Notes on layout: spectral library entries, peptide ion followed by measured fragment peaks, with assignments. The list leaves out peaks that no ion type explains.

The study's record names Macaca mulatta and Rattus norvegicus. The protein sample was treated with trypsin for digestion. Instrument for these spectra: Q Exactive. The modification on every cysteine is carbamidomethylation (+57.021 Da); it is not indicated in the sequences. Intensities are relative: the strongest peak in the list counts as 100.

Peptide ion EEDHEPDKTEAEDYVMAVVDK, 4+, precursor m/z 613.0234
• 171.11 (4) <int AV>
• 175.09 (8) <int MA-CO>
• 201.08 (8) <int EA>
• 203.08 (20) <int MA>
• 231.09 (10) <a2>
• 251.10 (8) <int DY-CO>
• 262.14 (46) <y2>
• 279.09 (4) <int DY>
• 302.15 (25) <int VMA>
• 314.17 (4) <int VVD>
• 316.11 (4) <int AED>
• 331.67 (4) <y6^2+>
• 361.20 (44) <y3>
• 401.22 (7) <int VMAV>
• 460.27 (32) <y4>
• 493.16 (12) <b4-H2O>
• 511.17 (10) <b4>
• 531.31 (64) <y5>
• 622.20 (21) <b5-H2O>
• 640.21 (30) <b5>
• 662.35 (100) <y6>
• 697.27 (4) <b12-NH3^2+>
• 705.78 (4) <b12^2+>
• 754.29 (20) <b13-H2O^2+>
• 761.42 (18) <y7>
• 763.29 (20) <b13^2+>
• 834.28 (8) <b7-H2O>
• 844.82 (10) <b14^2+>
• 1210.48 (3) <b10>
Posterior probability: 99%

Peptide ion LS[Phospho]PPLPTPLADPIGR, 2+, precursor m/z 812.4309
• 175.12 (10) <y1>
• 183.15 (7) <int PL-CO>
• 211.14 (8) <int PL>
• 253.09 (11) <a2>
• 280.16 (9) <b3-H3PO4>
• 308.19 (6) <int PPL>
• 377.21 (15) <b4-H3PO4>
• 419.74 (6) <y8^2+>
• 442.27 (71) <y4>
• 490.30 (33) <b5-H3PO4>
• 672.38 (28) <y13^2+>
• 763.43 (13) <p-H3PO4^2+>
• 838.47 (21) <y8>
• 1036.57 (100) <y10>
• 1149.66 (7) <y11>
• 1246.70 (42) <y12>
Posterior probability: 99%

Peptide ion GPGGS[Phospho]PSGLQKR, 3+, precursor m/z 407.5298
• 86.10 (38) <Imm-L/I>
• 127.09 (100) <a2>
• 155.08 (30) <b2>
• 157.10 (13) <int PS-CO>
• 175.12 (41) <y1>
• 185.09 (12) <int PS>
• 303.21 (13) <y2>
• 393.23 (69) <y7^2+>
• 427.74 (48) <y8-H3PO4^2+>
• 431.27 (21) <y3>
• 456.25 (16) <y9-H3PO4^2+>
• 484.76 (48) <y10-H3PO4^2+>
• 601.37 (39) <y5>
• 688.40 (26) <y6>
• 785.45 (25) <y7>
Posterior probability: 99%